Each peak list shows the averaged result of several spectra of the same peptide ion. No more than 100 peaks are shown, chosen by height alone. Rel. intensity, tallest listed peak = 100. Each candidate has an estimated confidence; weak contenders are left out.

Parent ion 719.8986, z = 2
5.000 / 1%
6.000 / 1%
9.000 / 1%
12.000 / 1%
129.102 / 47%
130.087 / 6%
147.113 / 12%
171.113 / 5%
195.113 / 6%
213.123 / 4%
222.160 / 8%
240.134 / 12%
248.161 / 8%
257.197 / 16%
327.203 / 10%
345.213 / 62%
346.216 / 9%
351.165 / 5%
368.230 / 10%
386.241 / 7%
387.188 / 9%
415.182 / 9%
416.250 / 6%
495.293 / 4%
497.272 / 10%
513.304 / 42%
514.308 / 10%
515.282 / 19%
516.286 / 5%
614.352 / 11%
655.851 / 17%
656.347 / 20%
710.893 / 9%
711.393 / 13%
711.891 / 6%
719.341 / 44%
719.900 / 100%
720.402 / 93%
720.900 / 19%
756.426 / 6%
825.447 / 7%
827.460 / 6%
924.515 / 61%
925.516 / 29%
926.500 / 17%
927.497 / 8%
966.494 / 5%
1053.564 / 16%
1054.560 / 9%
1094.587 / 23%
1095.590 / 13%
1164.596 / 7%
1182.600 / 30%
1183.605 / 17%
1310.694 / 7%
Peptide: KKEEPAAATPAPTK [confident]
PTMs: none | Elemental formula: C63H107N17O21 | Backbone bonds with an ion: 12 of 13
What each peak is: precursor++ at 719.900; precursor++ isotope at 720.402; y3 at 345.213; y10 at 924.515; y1-H2O at 129.102; y5 at 513.304; y12 at 1182.600; y10 isotope at 925.516; b11 at 1094.587; y13++ isotope at 656.347; precursor++ 2nd isotope at 720.900; b4 at 515.282; y13++ at 655.851; b9 at 926.500; y12 isotope at 1183.605; y11 at 1053.564; b2 at 257.197; b11 isotope at 1095.590; precursor-H2O++ isotope at 711.393; y1 at 147.113; internal PAA at 240.134; y6 at 614.352; y5 isotope at 514.308; y3-H2O at 327.203; b4-H2O at 497.272; b3-H2O at 368.230; y11 isotope at 1054.560; precursor-H2O++ at 710.893; internal KEE at 387.188; y3 isotope at 346.216; y2 at 248.161; b9 isotope at 927.497; y12-H2O at 1164.596; b3 at 386.241; y13 at 1310.694; b8 at 825.447; y8 at 756.426; y9 at 827.460; y4 at 416.250; y1-NH3 at 130.087; precursor-H2O++ 2nd isotope at 711.891; b4 isotope at 516.286; y5-H2O at 495.293

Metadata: The material is from Escherichia coli. Ion dissociation was performed by HCD.